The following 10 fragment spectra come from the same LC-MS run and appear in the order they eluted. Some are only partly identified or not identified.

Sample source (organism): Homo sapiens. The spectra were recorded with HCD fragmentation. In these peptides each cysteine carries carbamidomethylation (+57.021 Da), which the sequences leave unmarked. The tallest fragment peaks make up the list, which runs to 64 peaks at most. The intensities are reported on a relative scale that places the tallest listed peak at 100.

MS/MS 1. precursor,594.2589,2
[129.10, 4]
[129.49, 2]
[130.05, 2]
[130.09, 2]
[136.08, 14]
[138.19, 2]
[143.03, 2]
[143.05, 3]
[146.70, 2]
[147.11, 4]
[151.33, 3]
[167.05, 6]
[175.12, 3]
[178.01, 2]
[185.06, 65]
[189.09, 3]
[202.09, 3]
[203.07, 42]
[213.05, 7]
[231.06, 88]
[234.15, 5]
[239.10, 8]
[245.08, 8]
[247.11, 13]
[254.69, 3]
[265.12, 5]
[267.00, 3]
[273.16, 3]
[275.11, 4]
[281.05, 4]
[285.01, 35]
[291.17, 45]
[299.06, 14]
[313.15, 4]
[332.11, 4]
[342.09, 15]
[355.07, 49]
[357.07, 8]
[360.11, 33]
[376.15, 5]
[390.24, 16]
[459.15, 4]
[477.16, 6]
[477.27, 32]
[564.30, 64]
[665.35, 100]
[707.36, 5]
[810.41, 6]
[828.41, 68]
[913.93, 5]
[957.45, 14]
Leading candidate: DDEYTSSVGSK (prob. 0.99)
Fragment matches: 129.10 (y1-H2O) | 130.09 (y1-NH3) | 136.08 (imm Y) | 147.11 (y1) | 189.09 (int(TS)) | 203.07 (a2) | 213.05 (b2-H2O) | 231.06 (b2) | 234.15 (y2) | 245.08 (int(DE)) | 247.11 (int(YT-H2O)) | 265.12 (int(YT)) | 273.16 (y3-H2O) | 291.17 (y3) | 332.11 (a3) | 342.09 (b3-H2O) | 360.11 (b3) | 390.24 (y4) | 477.27 (y5) | 564.30 (y6) | 665.35 (y7) | 810.41 (y8-H2O) | 828.41 (y8) | 957.45 (y9)

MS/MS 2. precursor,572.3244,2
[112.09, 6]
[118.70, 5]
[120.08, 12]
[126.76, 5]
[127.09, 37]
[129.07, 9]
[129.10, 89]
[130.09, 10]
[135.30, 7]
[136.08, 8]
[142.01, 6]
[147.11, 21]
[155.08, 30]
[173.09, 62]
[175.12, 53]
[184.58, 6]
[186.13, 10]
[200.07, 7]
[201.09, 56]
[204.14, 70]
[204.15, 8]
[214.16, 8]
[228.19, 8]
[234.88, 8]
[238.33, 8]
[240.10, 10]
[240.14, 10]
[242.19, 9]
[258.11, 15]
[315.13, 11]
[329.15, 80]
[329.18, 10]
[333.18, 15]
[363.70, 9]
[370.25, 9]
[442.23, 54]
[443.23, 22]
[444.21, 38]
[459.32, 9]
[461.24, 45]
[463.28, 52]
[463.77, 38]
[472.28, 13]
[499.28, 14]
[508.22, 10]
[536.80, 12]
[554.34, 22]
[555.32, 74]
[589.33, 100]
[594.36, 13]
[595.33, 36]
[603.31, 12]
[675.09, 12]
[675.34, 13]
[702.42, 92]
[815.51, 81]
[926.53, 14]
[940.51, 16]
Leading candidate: AEQLLKQEGK (prob. 0.99)
Fragment matches: 129.10 (y1-H2O) | 130.09 (y1-NH3) | 147.11 (y1) | 173.09 (a2) | 186.13 (y2-H2O) | 201.09 (b2) | 204.14 (y2) | 240.10 (int(EQ-H2O)) | 242.19 (int(LK)) | 258.11 (int(EQ)) | 315.13 (int(QEG)) | 329.15 (b3) | 333.18 (y3) | 370.25 (int(LKQ)) | 442.23 (b4) | 443.23 (y4-H2O) | 444.21 (y4-NH3) | 461.24 (y4) | 463.28 (y8-H2O²⁺) | 463.77 (y8-NH3²⁺) | 472.28 (y8²⁺) | 536.80 (y9²⁺) | 589.33 (y5) | 702.42 (y6) | 815.51 (y7) | 926.53 (y8-NH3) | 940.51 (b8)

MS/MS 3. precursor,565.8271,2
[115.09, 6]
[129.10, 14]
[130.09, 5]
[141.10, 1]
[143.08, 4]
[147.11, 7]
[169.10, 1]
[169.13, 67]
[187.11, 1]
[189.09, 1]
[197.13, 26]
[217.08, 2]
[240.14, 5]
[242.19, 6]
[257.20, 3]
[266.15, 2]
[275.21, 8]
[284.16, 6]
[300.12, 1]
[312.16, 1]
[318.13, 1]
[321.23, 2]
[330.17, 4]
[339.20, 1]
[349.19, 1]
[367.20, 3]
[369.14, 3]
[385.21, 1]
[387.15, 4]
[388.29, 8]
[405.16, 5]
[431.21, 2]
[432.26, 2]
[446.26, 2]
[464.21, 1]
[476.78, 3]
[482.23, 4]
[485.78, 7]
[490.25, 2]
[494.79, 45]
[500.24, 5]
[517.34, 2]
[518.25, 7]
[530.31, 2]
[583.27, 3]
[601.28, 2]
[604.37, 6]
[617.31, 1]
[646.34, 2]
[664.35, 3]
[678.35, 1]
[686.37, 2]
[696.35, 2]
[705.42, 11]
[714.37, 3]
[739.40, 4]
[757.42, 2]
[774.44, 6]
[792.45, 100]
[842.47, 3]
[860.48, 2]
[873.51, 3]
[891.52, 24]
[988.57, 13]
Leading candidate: AAPVSTSELKK (prob. 0.99)
Fragment matches: 115.09 (a2) | 129.10 (y1-H2O) | 130.09 (y1-NH3) | 141.10 (int(AP-CO)) | 143.08 (b2) | 147.11 (y1) | 169.10 (int(AP)) | 169.13 (int(PV-CO)) | 187.11 (int(VS)) | 189.09 (int(ST)) | 197.13 (int(PV)) | 217.08 (int(SE)) | 240.14 (b3) | 242.19 (int(LK)) | 257.20 (y2-H2O) | 266.15 (int(PVS-H2O)) | 275.21 (y2) | 284.16 (int(PVS)) | 300.12 (int(TSE-H2O)) | 312.16 (int(SEL-H2O)) | 318.13 (int(TSE)) | 330.17 (int(SEL)) | 339.20 (b4) | 385.21 (int(PVST)) | 388.29 (y3) | 405.16 (int(STSE)) | 431.21 (int(TSEL)) | 446.26 (y8²⁺) | 485.78 (y9-H2O²⁺) | 494.79 (y9²⁺) | 517.34 (y4) | 530.31 (y10²⁺) | 601.28 (int(PVSTSE)) | 604.37 (y5) | 705.42 (y6) | 774.44 (y7-H2O) | 792.45 (y7) | 873.51 (y8-H2O) | 891.52 (y8) | 988.57 (y9)

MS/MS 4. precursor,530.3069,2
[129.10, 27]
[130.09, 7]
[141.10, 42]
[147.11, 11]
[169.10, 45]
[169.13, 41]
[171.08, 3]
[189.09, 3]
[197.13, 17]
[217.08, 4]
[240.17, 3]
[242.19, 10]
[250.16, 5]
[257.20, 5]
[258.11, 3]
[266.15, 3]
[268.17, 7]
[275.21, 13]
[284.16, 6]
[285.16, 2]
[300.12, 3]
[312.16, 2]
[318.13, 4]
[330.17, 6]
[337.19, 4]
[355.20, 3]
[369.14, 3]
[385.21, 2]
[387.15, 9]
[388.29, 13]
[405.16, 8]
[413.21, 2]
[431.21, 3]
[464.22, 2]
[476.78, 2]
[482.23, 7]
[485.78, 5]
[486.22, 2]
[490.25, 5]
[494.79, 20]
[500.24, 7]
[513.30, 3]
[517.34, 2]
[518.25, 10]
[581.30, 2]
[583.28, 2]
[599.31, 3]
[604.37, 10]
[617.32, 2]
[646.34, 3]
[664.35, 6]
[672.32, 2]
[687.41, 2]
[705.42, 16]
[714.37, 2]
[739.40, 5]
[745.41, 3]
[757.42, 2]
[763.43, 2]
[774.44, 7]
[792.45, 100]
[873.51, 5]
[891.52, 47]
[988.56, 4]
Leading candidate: APVSTSELKK (prob. 0.99)
Fragment matches: 129.10 (y1-H2O) | 130.09 (y1-NH3) | 141.10 (a2) | 147.11 (y1) | 169.10 (b2) | 169.13 (int(PV-CO)) | 171.08 (int(ST-H2O)) | 189.09 (int(ST)) | 197.13 (int(PV)) | 217.08 (int(SE)) | 240.17 (a3) | 242.19 (int(LK)) | 250.16 (b3-H2O) | 257.20 (y2-H2O) | 266.15 (int(PVS-H2O)) | 268.17 (b3) | 275.21 (y2) | 284.16 (int(PVS)) | 300.12 (int(TSE-H2O)) | 312.16 (int(SEL-H2O)) | 318.13 (int(TSE)) | 330.17 (int(SEL)) | 337.19 (b4-H2O) | 355.20 (b4) | 385.21 (int(PVST)) | 388.29 (y3) | 405.16 (int(STSE)) | 431.21 (int(TSEL)) | 485.78 (y9-H2O²⁺) | 494.79 (y9²⁺) | 517.34 (y4) | 604.37 (y5) | 687.41 (y6-H2O) | 705.42 (y6) | 774.44 (y7-H2O) | 792.45 (y7) | 873.51 (y8-H2O) | 891.52 (y8) | 988.56 (y9)

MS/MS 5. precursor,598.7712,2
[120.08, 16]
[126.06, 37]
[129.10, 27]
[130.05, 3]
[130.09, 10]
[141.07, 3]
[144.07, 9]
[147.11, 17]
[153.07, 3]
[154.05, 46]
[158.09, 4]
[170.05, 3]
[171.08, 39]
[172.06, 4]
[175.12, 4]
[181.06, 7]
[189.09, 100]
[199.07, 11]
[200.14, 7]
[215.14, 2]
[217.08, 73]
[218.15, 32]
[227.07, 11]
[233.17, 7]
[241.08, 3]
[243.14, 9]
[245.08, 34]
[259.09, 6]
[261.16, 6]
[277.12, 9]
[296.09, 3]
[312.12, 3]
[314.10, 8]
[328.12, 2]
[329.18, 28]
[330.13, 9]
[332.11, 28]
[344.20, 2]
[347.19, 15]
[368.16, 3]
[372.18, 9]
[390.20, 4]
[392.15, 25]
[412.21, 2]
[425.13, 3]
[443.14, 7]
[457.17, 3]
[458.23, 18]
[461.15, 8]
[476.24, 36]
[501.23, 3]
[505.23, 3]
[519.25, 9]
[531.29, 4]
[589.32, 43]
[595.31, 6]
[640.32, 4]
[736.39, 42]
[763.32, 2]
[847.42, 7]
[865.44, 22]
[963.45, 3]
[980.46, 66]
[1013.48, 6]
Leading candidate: SEDEFIEEAK (prob. 0.99)
Fragment matches: 120.08 (imm F) | 129.10 (y1-H2O) | 130.09 (y1-NH3) | 147.11 (y1) | 189.09 (a2) | 199.07 (b2-H2O) | 200.14 (y2-H2O) | 215.14 (int(IE-CO)) | 217.08 (b2) | 218.15 (y2) | 227.07 (int(ED-H2O)) | 233.17 (int(FI-CO)) | 241.08 (int(EE-H2O)) | 243.14 (int(IE)) | 245.08 (int(ED)) | 259.09 (int(EE)) | 261.16 (int(FI)) | 277.12 (int(EF)) | 312.12 (int(EEA-H2O)) | 314.10 (b3-H2O) | 329.18 (y3-H2O) | 330.13 (int(EEA)) | 332.11 (b3) | 347.19 (y3) | 372.18 (int(IEE)) | 390.20 (int(EFI)) | 392.15 (int(DEF)) | 443.14 (b4-H2O) | 458.23 (y4-H2O) | 461.15 (b4) | 476.24 (y4) | 505.23 (int(DEFI)) | 519.25 (int(EFIE)) | 589.32 (y5) | 736.39 (y6) | 847.42 (y7-H2O) | 865.44 (y7) | 980.46 (y8)

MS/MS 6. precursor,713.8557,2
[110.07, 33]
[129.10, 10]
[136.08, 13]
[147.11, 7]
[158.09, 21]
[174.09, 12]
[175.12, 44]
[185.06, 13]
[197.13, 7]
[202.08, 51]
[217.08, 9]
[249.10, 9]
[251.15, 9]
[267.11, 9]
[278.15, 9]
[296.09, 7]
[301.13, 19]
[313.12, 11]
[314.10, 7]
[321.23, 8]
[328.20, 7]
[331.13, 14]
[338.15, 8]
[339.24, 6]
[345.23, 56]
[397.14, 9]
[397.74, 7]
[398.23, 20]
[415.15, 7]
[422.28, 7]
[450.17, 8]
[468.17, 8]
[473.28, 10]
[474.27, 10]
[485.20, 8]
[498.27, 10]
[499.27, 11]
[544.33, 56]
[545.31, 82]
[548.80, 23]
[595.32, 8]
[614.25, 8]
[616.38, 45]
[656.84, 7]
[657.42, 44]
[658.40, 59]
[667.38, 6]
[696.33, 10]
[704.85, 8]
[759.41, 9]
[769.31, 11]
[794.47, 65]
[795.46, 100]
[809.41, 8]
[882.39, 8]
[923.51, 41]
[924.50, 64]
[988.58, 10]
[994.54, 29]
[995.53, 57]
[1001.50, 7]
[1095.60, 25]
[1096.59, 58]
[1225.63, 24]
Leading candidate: NSETAEHIAQ[Deamidated]GLR (prob. 0.90)
Fragment matches: 110.07 (imm H) | 158.09 (y1-NH3) | 174.09 (a2) | 175.12 (y1) | 185.06 (b2-NH3) | 202.08 (b2) | 217.08 (int(SE)) | 249.10 (int(EH-H2O)) | 251.15 (int(HI)) | 267.11 (int(EH)) | 313.12 (b3-H2O) | 314.10 (b3-NH3) | 328.20 (y3-NH3) | 331.13 (b3) | 338.15 (int(AEH)) | 345.23 (y3) | 398.23 (y7²⁺) | 415.15 (b4-NH3) | 474.27 (y4) | 485.20 (b5-H2O) | 498.27 (y9²⁺) | 545.31 (y5) | 548.80 (y10²⁺) | 614.25 (b6-H2O) | 656.84 (y12²⁺) | 658.40 (y6) | 704.85 (precursor-H2O²⁺) | 769.31 (b7) | 795.46 (y7) | 882.39 (b8) | 924.50 (y8) | 995.53 (y9) | 1096.59 (y10) | 1225.63 (y11)

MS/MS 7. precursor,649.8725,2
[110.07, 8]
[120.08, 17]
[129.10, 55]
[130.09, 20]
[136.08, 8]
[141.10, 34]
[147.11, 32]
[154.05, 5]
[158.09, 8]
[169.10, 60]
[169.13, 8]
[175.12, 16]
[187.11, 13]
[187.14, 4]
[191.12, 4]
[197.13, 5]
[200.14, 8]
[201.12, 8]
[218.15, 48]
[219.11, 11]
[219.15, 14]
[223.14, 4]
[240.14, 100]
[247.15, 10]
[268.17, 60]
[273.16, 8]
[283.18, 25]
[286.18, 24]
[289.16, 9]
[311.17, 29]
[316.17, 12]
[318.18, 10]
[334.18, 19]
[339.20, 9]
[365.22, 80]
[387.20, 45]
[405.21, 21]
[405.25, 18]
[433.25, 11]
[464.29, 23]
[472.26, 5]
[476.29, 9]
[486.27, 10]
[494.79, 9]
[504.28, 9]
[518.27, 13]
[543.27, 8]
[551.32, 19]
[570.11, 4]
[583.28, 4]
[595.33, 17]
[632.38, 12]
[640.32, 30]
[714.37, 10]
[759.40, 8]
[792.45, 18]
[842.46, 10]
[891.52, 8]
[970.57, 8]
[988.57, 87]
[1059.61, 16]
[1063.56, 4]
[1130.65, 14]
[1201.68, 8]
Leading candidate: PAAAPVSTSELKK (prob. 0.99)
Fragment matches: 129.10 (y1-H2O) | 130.09 (y1-NH3) | 141.10 (a2) | 147.11 (y1) | 169.10 (b2) | 240.14 (b3) | 268.17 (int(APV)) | 283.18 (a4) | 311.17 (b4) | 339.20 (int(AAPV)) | 486.27 (y9-NH3²⁺) | 494.79 (y9²⁺) | 792.45 (y7) | 891.52 (y8) | 970.57 (y9-H2O) | 988.57 (y9) | 1059.61 (y10) | 1130.65 (y11) | 1201.68 (y12)

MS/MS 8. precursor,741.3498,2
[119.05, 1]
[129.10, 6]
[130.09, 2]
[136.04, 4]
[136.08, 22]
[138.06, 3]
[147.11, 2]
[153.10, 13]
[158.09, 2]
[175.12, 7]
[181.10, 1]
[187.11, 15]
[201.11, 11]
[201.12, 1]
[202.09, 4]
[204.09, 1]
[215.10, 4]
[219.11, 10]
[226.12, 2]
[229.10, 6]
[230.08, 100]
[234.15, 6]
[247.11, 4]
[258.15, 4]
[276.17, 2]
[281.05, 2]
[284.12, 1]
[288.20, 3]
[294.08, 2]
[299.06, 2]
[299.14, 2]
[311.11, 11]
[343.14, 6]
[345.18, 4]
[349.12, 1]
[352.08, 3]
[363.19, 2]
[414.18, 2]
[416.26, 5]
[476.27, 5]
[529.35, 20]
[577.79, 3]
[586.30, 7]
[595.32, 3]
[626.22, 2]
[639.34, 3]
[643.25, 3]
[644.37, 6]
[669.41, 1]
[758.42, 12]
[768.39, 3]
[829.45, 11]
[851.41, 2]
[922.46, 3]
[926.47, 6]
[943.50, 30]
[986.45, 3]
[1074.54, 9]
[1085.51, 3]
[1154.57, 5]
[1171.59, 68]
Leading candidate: YM[Oxidation]PMNANDLQLR (prob. 0.99)
Fragment matches: 136.08 (imm Y) | 158.09 (y1-NH3) | 175.12 (y1) | 201.11 (int(PM-CO)) | 229.10 (int(PM)) | 247.11 (b2-CH4SO) | 288.20 (y2) | 311.11 (b2) | 343.14 (int(PMN)) | 414.18 (int(PMNA)) | 416.26 (y3) | 529.35 (y4) | 577.79 (y10-NH3²⁺) | 586.30 (y10²⁺) | 643.25 (int(PMNAND)) | 644.37 (y5) | 758.42 (y6) | 829.45 (y7) | 926.47 (y8-NH3) | 943.50 (y8) | 1074.54 (y9) | 1154.57 (y10-NH3) | 1171.59 (y10)

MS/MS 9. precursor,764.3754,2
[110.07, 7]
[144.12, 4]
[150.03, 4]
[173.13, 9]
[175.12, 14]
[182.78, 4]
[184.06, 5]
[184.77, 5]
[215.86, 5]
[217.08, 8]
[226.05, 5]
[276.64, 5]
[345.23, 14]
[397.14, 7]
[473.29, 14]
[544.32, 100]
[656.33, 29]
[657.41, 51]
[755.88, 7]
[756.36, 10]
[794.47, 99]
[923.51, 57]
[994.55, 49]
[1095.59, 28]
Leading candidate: TN[Deamidated]SETAEHIAQGLR (prob. 0.99)
Fragment matches: 110.07 (imm H) | 175.12 (y1) | 217.08 (b2) | 345.23 (y3) | 473.29 (y4) | 544.32 (y5) | 656.33 (y12²⁺) | 657.41 (y6) | 794.47 (y7) | 923.51 (y8) | 994.55 (y9) | 1095.59 (y10)

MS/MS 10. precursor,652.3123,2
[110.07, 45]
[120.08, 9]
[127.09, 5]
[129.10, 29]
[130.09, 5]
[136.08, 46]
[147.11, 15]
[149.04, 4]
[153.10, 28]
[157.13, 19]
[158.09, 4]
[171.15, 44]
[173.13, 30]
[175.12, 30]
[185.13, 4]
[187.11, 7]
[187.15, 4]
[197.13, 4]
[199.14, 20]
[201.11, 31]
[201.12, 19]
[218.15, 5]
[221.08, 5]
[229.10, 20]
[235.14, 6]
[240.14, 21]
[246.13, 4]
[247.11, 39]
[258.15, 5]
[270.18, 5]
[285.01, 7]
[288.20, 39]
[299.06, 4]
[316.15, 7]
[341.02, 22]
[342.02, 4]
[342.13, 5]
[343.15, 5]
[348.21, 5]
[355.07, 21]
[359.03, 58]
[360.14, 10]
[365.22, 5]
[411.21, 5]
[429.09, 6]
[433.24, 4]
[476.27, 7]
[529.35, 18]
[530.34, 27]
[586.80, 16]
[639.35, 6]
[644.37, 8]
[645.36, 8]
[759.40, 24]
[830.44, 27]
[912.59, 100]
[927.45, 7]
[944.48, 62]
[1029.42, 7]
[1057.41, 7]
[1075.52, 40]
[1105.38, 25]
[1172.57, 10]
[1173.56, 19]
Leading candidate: MPMNAN[Deamidated]DLQLR (prob. 0.65) / MPMNANDLQ[Deamidated]LR (prob. 0.35)
The doubt is over which residue is modified.
Fragment matches for the first candidate: 158.09 (y1-NH3) | 175.12 (y1) | 201.11 (a2) | 229.10 (b2) | 288.20 (y2) | 342.13 (b3-H2O) | 343.15 (int(PMN)) | 360.14 (b3) | 529.35 (y4) | 586.80 (y10²⁺) | 644.37 (y5) | 759.40 (y6) | 830.44 (y7) | 927.45 (y8-NH3) | 944.48 (y8) | 1075.52 (y9) | 1172.57 (y10)